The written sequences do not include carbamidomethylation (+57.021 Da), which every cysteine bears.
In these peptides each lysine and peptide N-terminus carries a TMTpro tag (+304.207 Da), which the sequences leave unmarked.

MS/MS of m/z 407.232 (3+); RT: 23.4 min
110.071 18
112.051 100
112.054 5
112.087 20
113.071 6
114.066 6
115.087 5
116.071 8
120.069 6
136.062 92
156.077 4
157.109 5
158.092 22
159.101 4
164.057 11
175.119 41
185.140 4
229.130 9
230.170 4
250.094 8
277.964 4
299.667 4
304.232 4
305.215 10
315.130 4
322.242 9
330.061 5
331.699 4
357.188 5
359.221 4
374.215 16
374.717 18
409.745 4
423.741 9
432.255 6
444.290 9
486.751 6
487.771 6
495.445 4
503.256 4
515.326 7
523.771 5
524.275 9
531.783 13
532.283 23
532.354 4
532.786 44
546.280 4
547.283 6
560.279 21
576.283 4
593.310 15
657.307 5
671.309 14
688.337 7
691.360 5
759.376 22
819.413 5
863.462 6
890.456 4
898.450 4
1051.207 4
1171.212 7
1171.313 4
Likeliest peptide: RAQGEQAR - 99%
Modified residues: only the fixed ones | Elemental formula: C43[13C]7H87N17[15N]2O16 | Share of listed intensity explained: 30% | Bonds covered: 7 of 7 | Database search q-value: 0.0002 | Species: Homo sapiens | Observed mass: 1218.674 Da | Order not shown by the fragments: none
Peak identities: 175.119 -> y1; 374.215 -> y3; 503.256 -> y4; 560.279 -> y5; 688.337 -> y6; 759.376 -> y7; 532.354 -> b2; 359.221 -> b4²⁺; 423.741 -> b5²⁺; 487.771 -> b6²⁺; 157.109 -> y1-H2O; 158.092 -> y1-NH3; 229.130 -> y2-NH3; 357.188 -> y3-NH3; 671.309 -> y6-NH3; 515.326 -> b2-NH3; 315.130 -> int. QGE; 112.087 -> imm(R-NH3); 305.215 -> intact tag

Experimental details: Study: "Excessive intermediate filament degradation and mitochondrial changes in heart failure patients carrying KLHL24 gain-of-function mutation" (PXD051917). Species sampled: Homo sapiens. The proteins were cleaved with trypsin. The instrument was Orbitrap Exploris 480, and the fragmentation method was HCD.